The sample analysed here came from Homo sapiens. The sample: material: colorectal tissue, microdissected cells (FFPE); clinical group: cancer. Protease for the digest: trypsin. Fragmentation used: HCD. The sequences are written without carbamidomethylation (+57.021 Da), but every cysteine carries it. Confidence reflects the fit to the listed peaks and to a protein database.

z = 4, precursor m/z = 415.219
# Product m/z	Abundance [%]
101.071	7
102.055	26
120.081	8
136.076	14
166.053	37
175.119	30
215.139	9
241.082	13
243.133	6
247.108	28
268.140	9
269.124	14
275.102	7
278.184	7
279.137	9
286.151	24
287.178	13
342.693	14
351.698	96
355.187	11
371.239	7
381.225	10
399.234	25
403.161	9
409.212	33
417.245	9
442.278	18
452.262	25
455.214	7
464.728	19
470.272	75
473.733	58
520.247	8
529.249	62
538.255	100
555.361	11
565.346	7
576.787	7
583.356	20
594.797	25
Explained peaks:
- 175.12: y1 +R
- 417.25: y3 +LE
- 287.18: y4++ +R
- 351.70: y5++ +E
- 409.21: y6++ +D
- 473.73: y7++ +E
- 538.26: y8++ +E
- 594.80: y9++ +L
- 286.15: b2 +ER
- 399.23: b3 +I
- 470.27: b4 +A
- 583.36: b5 +L
- 342.69: y5-H2O++
- 464.73: y7-H2O++
- 529.25: y8-H2O++
- 268.14: b2-H2O
- 269.12: b2-NH3
- 381.23: b3-H2O
- 452.26: b4-H2O
- 565.35: b5-H2O
- 102.06: a1
- 371.24: a3
- 442.28: a4
- 555.36: a5
- 215.14: int LE-CO
- 243.13: int LE
Candidate sequences:
- ERIALEEDERLER, confident
Calculated monoisotopic mass: 1656.8431 Da; Bond coverage: 10 of 12; Protein: EH domain-binding protein 1-like protein 1 (EHBP1L1, Q8N3D4); Species: Homo sapiens; Neutral mass: 1656.847 Da